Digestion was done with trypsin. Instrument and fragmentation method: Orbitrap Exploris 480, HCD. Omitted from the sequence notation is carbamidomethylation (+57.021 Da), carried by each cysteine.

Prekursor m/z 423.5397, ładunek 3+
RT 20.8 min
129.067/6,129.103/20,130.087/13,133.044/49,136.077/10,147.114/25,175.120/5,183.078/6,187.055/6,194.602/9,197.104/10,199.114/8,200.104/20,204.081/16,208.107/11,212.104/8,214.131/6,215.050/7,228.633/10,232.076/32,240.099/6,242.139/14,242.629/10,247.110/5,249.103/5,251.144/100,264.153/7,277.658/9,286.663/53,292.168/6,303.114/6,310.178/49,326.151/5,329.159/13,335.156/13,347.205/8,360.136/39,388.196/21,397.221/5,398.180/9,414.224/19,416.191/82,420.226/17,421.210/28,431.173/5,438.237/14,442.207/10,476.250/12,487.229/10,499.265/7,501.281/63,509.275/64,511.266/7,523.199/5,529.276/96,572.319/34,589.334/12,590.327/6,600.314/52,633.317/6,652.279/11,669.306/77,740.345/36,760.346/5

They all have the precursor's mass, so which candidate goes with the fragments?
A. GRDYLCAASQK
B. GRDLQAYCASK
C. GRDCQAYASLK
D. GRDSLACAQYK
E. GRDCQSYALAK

D. Matched b and y fragment ions: 3 for A, 3 for B, 3 for C, 13 for D and 3 for E.

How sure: 99%
Fragment ions: 129.103 -> y1-H2O, 130.087 -> y1-NH3, 133.044 -> immonium C(cam), 136.077 -> immonium Y, 147.114 -> y1, 197.104 -> b2-NH3, 200.104 -> internal AQ, 204.081 -> internal AC-CO, 214.131 -> b2, 232.076 -> internal AC, 292.168 -> y2-H2O, 303.114 -> internal ACA, 310.178 -> y2, 329.159 -> b3, 335.156 -> y5²⁺, 360.136 -> internal CAQ, 388.196 -> a4, 398.180 -> b4-H2O, 416.191 -> b4, 420.226 -> y3-H2O, 421.210 -> y3-NH3, 431.173 -> internal ACAQ, 438.237 -> y3, 501.281 -> a5, 509.275 -> y4, 511.266 -> b5-H2O, 523.199 -> internal CAQY, 529.276 -> b5, 572.319 -> a6, 600.314 -> b6, 652.279 -> y5-NH3, 669.306 -> y5, 740.345 -> y6, 760.346 -> b7